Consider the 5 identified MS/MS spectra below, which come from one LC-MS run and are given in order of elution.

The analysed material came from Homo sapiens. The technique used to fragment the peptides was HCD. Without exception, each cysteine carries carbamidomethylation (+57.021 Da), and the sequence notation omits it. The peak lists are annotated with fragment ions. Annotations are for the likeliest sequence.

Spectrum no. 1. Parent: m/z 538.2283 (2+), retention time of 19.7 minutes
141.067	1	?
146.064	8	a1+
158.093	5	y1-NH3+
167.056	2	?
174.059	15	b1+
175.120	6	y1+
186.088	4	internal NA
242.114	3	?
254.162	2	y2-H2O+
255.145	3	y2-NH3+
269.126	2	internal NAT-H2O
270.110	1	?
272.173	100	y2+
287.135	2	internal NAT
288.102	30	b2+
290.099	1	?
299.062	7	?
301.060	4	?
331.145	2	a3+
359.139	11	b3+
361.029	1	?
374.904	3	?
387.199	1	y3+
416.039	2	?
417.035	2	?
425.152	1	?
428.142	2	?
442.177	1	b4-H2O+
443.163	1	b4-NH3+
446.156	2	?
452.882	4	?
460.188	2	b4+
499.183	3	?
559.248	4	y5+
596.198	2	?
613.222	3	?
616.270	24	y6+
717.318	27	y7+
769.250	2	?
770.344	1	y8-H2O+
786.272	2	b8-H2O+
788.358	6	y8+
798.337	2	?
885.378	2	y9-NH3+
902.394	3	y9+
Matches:
1. [Acetyl]-MNATGGDDPR (confidence 99%)
Formula: C41H66N14O18S; Calculated mass: 1074.4400 Da; Matched intensity: 84%

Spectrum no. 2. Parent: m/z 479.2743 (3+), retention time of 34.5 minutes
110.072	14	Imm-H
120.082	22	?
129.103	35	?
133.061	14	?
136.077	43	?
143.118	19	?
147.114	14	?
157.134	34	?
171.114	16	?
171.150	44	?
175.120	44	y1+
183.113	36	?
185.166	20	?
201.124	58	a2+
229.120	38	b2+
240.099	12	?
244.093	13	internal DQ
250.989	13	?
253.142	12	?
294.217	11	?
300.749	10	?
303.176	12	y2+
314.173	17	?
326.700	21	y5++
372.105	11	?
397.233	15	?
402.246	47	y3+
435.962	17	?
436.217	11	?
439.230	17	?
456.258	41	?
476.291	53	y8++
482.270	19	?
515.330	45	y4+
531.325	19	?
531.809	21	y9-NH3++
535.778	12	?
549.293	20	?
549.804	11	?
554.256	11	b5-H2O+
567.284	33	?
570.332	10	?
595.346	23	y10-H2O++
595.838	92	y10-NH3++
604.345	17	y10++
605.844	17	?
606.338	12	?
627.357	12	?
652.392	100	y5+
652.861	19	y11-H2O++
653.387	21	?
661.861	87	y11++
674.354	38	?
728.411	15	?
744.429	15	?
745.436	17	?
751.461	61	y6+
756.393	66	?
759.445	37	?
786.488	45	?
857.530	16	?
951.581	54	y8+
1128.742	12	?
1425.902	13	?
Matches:
1. LDQQSIVHIVQR (confidence 99%)
Formula: C62H106N20O19; Calculated mass: 1434.7943 Da; Matched intensity: 47%

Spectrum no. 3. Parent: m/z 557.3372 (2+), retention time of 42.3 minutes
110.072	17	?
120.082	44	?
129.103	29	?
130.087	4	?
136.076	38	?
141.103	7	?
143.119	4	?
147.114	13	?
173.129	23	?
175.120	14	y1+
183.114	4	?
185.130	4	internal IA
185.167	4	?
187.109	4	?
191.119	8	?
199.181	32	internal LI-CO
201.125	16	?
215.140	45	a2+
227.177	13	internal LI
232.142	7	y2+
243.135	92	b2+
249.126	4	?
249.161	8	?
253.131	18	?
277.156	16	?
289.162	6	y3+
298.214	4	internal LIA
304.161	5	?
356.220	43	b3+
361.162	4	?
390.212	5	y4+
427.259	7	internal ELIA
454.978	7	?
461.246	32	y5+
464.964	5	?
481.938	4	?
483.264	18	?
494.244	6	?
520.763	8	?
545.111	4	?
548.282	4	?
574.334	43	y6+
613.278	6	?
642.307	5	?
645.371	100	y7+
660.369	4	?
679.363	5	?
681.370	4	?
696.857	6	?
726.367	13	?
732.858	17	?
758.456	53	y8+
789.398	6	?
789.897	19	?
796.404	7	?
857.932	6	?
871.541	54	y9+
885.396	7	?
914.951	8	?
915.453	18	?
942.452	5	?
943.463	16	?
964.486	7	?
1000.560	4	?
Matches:
1. IELIAIATGGR (confidence 99%)
Formula: C49H88N14O15; Calculated mass: 1112.6554 Da; Matched intensity: 53%

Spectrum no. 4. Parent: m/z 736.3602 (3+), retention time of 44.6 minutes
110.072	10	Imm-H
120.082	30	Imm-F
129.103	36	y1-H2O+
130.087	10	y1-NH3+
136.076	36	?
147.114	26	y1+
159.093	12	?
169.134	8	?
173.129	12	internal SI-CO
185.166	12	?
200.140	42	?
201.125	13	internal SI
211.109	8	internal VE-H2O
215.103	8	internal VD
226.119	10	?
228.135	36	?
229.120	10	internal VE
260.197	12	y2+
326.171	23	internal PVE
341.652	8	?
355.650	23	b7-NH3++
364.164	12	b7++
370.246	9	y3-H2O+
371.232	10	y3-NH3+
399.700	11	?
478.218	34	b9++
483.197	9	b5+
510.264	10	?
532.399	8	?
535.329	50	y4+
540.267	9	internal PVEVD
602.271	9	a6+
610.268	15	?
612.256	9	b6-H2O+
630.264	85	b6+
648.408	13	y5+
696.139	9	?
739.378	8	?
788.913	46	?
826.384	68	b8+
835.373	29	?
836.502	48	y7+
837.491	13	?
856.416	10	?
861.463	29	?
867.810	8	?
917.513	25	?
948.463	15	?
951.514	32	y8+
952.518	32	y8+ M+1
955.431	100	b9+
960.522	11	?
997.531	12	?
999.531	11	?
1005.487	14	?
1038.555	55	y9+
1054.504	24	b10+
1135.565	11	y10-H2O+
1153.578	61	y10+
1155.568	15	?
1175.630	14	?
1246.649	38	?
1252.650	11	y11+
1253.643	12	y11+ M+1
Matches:
1. NSSHGFPVEVDSDTSIFQLK (confidence 99%)
Formula: C97H147N25O34; Calculated mass: 2206.0542 Da; Matched intensity: 64%

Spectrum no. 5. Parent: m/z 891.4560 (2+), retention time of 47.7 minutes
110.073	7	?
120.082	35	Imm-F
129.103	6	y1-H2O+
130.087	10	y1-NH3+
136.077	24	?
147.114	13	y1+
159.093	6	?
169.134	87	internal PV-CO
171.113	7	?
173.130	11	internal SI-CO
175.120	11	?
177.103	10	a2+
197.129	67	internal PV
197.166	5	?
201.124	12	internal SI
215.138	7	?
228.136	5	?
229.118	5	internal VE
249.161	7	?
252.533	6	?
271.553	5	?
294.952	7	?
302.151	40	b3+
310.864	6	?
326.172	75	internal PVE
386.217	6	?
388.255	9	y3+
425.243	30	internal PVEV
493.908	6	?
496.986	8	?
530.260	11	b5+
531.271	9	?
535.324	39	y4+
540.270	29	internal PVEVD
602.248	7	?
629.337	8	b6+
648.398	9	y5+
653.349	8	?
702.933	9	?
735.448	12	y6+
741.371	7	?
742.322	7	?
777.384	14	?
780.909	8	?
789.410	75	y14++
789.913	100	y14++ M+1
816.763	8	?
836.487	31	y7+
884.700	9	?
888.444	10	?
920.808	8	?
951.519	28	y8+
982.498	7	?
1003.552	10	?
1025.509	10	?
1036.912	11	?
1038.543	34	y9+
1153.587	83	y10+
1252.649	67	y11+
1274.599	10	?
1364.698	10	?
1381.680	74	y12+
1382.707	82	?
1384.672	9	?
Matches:
1. GFPVEVDSDTSIFQLK (confidence 99%)
Formula: C81H124N18O27; Calculated mass: 1780.8883 Da; Matched intensity: 73%